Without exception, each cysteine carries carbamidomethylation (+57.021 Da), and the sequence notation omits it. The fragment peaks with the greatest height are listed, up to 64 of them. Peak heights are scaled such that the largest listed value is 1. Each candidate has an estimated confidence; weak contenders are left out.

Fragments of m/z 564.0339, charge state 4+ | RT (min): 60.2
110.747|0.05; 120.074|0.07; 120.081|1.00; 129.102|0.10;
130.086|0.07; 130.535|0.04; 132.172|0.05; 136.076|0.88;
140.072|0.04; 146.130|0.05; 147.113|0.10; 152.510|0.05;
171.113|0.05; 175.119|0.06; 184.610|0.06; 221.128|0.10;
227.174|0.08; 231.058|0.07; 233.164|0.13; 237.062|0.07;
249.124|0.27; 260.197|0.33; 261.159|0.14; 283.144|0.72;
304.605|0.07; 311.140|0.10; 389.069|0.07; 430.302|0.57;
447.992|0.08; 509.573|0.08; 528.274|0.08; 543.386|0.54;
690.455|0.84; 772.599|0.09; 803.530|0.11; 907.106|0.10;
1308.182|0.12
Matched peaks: y_1 +K at 147.11, y_2 +L at 260.20, y_4 +GI at 430.30, y_5 +L at 543.39, y_6 +F at 690.46, b_2 +YF at 311.14, y_1-H2O at 129.10, y_1-NH3 at 130.09, a_2 at 283.14, int. VA at 171.11, int. IL at 227.17, int. LF-CO at 233.16, int. LF at 261.16, imm(F) at 120.08, imm(Y) at 136.08
Rank 1: YFNAGHSDVADN[Deamidated]GTLFLGILK [0.75]; alternatively YFN[Deamidated]AGHSDVADNGTLFLGILK [0.15]
Protein match: Interferon gamma (IFNG, P01579) | Location: 37-57 | Protein's organism: Homo sapiens | Precursor neutral mass: 2252.106 Da

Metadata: The sample is from Homo sapiens. Protease: trypsin. Fragment ions were generated by HCD.